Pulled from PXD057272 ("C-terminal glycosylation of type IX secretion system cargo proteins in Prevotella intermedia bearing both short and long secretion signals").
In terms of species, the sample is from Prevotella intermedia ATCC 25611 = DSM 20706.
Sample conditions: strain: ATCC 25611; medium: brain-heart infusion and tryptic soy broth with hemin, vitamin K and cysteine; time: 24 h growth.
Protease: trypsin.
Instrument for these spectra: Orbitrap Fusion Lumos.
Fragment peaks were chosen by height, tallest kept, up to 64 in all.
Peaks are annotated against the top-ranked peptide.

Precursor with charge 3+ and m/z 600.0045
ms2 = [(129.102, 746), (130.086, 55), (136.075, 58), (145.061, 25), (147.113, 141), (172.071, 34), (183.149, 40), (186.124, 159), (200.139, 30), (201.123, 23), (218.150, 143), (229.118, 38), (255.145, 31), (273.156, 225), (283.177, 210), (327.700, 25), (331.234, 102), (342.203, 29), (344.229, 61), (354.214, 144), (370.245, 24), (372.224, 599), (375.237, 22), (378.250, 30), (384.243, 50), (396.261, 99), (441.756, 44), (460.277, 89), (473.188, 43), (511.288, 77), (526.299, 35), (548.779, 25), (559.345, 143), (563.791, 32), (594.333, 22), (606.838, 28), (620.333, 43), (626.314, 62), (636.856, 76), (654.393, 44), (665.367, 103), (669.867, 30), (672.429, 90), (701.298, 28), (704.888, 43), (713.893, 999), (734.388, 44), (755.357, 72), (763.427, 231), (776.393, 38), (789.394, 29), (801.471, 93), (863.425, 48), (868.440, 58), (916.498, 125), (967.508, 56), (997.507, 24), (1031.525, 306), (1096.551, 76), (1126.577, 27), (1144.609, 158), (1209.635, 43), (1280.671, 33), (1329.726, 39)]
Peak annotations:
m/z 129.102: y(1)-H2O
m/z 130.086: y(1)-NH3
m/z 145.061: b(2)
m/z 147.113: y(1)
m/z 186.124: internal GK
m/z 200.139: y(2)-H2O
m/z 201.123: y(2)-NH3
m/z 218.150: y(2)
m/z 229.118: internal ID
m/z 255.145: b(3)-H2O
m/z 273.156: b(3)
m/z 283.177: internal PGK
m/z 327.700: b(7)(2+)
m/z 331.234: y(3)
m/z 342.203: internal EIV
m/z 344.229: a(4)
m/z 354.214: b(4)-H2O
m/z 372.224: b(4)
m/z 375.237: b(8)-H2O(2+)
m/z 384.243: b(8)(2+)
m/z 396.261: internal PGKI
m/z 441.756: b(9)(2+)
m/z 460.277: y(4)
m/z 473.188: internal IDDE
m/z 511.288: internal PGKID
m/z 526.299: b(6)
m/z 559.345: y(5)
m/z 563.791: b(11)(2+)
m/z 594.333: parent-NH3(3+)
m/z 620.333: b(12)(2+)
m/z 626.314: internal PGKIDD
m/z 636.856: y(11)(2+)
m/z 654.393: b(7)
m/z 665.367: y(12)(2+)
m/z 669.867: b(13)(2+)
m/z 672.429: y(6)
m/z 704.888: y(13)-H2O(2+)
m/z 713.893: y(13)(2+)
m/z 734.388: b(14)(2+)
m/z 763.427: y(14)(2+)
m/z 801.471: y(7)
m/z 916.498: y(8)
m/z 1031.525: y(9)
m/z 1126.577: b(11)
m/z 1144.609: y(10)
m/z 1329.726: y(12)
Assignment: SGKVPGKIDDEIVELAK
Confidence in the match: near certain
Theoretical neutral mass: 1796.9884 Da; Precursor error: +1.8 ppm; Share of listed intensity explained: 89%; Cleavages seen: 15 of 16; Residues the ladder does not order: S1-G2